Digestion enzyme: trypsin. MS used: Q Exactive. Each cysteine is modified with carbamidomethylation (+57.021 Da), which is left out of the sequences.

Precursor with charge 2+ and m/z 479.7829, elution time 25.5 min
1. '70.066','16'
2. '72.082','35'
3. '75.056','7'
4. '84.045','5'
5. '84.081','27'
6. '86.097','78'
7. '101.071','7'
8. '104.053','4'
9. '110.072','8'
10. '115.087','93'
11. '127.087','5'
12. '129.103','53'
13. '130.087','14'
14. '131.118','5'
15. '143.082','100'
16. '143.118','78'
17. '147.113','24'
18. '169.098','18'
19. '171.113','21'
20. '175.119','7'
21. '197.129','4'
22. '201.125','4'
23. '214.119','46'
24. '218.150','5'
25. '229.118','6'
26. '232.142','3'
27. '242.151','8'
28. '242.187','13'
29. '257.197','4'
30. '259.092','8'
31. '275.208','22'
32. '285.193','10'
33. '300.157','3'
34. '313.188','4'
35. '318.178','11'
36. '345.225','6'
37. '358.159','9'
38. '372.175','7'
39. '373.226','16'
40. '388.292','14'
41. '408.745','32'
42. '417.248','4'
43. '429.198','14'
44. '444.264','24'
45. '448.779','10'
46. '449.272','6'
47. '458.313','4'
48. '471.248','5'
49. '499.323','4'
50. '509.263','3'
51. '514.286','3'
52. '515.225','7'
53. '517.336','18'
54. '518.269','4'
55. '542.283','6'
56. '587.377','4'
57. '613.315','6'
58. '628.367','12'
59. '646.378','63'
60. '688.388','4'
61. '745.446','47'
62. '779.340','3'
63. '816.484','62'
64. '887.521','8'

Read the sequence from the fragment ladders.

The precursor is at m/z 479.7829, its charge is 2+, and its neutral mass is 957.551 Da.

From the C-terminus, the y series, with water plus one proton (19.018) as its origin:
y1 147.113: +128.095 = K
y2 275.208: +128.095 = K
y3 388.292: +113.084 = L/I
y4 517.336: +129.044 = E
y5 646.378: +129.042 = E
y6 745.446: +99.068 = V
y7 816.484: +71.038 = A
y8 887.521: +71.037 = A
The gap from the last y ion to the whole peptide (MH+) is 71.04, which corresponds to A

b series (read from the N-terminus; start 1.007, a proton):
b2 143.082: +142.075 = a mass that would fit A + A
b3 214.119: +71.037 = A
b4 313.188: +99.069 = V

Record: peptide AAAVEELKK, matched; mass 957.549 Da, calculated. The masses do not tell L from I, so that choice is not read from the ladders.

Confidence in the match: 0.99
Fragment matches: [(147.11, "y1"), (275.21, "y2"), (388.29, "y3"), (517.34, "y4"), (646.38, "y5"), (745.45, "y6"), (373.23, "y6++"), (816.48, "y7"), (408.75, "y7++"), (887.52, "y8"), (444.26, "y8++"), (143.08, "b2"), (214.12, "b3"), (313.19, "b4"), (129.10, "y1-H2O"), (130.09, "y1-NH3"), (257.20, "y2-H2O"), (499.32, "y4-H2O"), (628.37, "y5-H2O"), (115.09, "a2"), (285.19, "a4"), (143.12, "int AV-CO"), (171.11, "int AV"), (201.13, "int VE-CO"), (229.12, "int VE"), (242.15, "int AAV"), (242.19, "int LK"), (259.09, "int EE"), (300.16, "int AVE"), (358.16, "int VEE"), (372.18, "int EEL"), (429.20, "int AVEE"), (471.25, "int VEEL"), (72.08, "immonium V"), (84.05, "immonium E-H2O"), (84.08, "immonium K-NH3"), (86.10, "immonium L/I")]